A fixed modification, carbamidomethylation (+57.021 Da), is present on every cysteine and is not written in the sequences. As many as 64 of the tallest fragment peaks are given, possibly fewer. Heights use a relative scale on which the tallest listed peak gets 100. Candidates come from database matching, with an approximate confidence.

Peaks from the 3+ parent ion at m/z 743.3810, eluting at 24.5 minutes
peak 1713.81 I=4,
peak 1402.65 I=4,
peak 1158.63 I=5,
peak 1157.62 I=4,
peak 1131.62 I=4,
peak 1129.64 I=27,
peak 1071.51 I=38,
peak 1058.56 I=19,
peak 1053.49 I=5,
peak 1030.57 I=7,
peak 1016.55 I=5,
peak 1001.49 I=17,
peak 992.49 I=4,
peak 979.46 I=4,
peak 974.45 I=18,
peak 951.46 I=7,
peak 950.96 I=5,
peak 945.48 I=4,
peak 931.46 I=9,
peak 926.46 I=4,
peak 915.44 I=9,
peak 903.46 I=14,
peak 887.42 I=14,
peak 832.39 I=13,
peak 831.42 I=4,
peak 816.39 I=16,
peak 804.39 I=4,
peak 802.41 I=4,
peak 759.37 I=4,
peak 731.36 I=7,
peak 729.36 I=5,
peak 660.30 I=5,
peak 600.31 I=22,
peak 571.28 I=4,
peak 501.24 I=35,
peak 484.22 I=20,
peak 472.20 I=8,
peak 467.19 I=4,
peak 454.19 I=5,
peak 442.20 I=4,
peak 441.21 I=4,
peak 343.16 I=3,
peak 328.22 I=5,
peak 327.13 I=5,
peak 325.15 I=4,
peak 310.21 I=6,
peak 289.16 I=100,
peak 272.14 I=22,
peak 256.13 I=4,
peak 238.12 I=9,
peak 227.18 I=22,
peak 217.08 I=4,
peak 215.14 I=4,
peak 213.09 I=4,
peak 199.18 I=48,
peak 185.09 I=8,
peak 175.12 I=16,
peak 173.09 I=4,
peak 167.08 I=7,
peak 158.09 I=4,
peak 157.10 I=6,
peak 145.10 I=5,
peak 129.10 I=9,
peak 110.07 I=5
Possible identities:
* ILTASQSRSNVPSASEVPDNR (prob. 0.99)
Calculated monoisotopic mass: 2227.1193 Da | Precursor mass error: +0.8 ppm | Backbone bonds with an ion: 13 of 20 | Observed mass: 2227.121 Da | Stretches of unproven order: S5-N10, P18-D19
What each peak is: y1 175.12, y2 289.16, y4 501.24, y5 600.31, y6 729.36, y7 816.39, y8 887.42, y9 974.45, y10 1071.51, y17++ 915.44, y18++ 950.96, y19++ 1001.49, b2 227.18, b3 328.22, b10 1058.56, b11 1157.62, y1-NH3 158.09, y2-NH3 272.14, y4-NH3 484.22, y10-H2O 1053.49, b3-H2O 310.21, a2 199.18, a10 1030.57, a11 1129.64, int TA-CO 145.10, int PS-CO 157.10, int PS-H2O 167.08, int TA 173.09, int PS 185.09, int PD 213.09, int LT 215.14, int SE 217.08, int PSA-H2O 238.12, int PSA 256.13, int PDN 327.13, int PSAS 343.16, int PSASE 472.20, y18++ iso1 951.46, b11 iso1 1158.63

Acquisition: Conditions of this sample: run type: standard. Spectra were acquired by HCD fragmentation. Sample: chemically synthesised peptides.